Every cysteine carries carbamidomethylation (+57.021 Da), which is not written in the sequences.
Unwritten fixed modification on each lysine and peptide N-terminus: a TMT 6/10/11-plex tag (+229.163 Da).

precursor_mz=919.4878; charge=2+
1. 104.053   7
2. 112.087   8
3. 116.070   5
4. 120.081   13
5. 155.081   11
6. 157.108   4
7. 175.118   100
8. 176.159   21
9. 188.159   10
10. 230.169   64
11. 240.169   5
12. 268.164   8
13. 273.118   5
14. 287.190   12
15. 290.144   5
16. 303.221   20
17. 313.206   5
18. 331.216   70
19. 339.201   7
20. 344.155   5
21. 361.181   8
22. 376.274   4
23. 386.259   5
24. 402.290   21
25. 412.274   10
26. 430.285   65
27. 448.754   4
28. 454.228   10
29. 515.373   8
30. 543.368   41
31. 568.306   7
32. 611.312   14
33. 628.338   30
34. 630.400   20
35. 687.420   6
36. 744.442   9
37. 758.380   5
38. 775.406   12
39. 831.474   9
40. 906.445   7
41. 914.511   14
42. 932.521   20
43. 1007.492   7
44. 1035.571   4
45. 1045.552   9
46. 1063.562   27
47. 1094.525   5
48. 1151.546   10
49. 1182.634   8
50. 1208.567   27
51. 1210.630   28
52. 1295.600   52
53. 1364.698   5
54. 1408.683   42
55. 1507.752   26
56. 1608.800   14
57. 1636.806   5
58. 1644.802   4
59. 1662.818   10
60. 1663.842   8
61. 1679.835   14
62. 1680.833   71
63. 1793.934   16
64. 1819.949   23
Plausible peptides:
1. TVLSGGSTMFPGIADR (prob. 0.99)
Elemental formula: C77[13C]4H133N20[15N]O25S | Calculated monoisotopic mass: 1836.9607 Da | Bond coverage: 14 of 15 | Protein: Actin (NEMVEDRAFT_v1g169611, A7SEB1) | Residues: 297-312 | Protein's organism: Nematostella vectensis | Measured neutral mass: 1836.961 Da | Termini: one end was not made by the enzyme | Residues the ladder does not order: P11-G12
Assignments: y1 +R at 175.12; y2 +D at 290.14; y3 +A at 361.18; y6 +PGI at 628.34; y7 +F at 775.41; y8 +M at 906.45; y9 +T at 1007.49; y10 +S at 1094.53; y11 +G at 1151.55; y12 +G at 1208.57; y13 +S at 1295.60; y14 +L at 1408.68; y15 +V at 1507.75; b1 +T at 331.22; b2 +V at 430.29; b3 +L at 543.37; b4 +S at 630.40; b5 +G at 687.42; b6 +G at 744.44; b7 +S at 831.47; b8 +T at 932.52; b9 +M at 1063.56; b10 +F at 1210.63; b12 +PG at 1364.70; b15 +IAD at 1663.84; y1-H2O at 157.11; y2-NH3 at 273.12; y3-NH3 at 344.16; y6-NH3 at 611.31; y7-NH3 at 758.38; b2-H2O at 412.27; b8-H2O at 914.51; b9-H2O at 1045.55; a1 at 303.22; a2 at 402.29; a3 at 515.37; a9 at 1035.57; a10 at 1182.63; int PG at 155.08; int PGI at 268.16; int PGIA at 339.20; int PGIAD at 454.23; imm(M) at 104.05; imm(R-NH3) at 112.09; imm(F) at 120.08; intact tag at 230.17

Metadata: The sample comes from Nematostella vectensis. Sample conditions: material: decellularized mesoglea (extracellular matrix). Proteolysis was carried out with trypsin. Spectra from Q Exactive.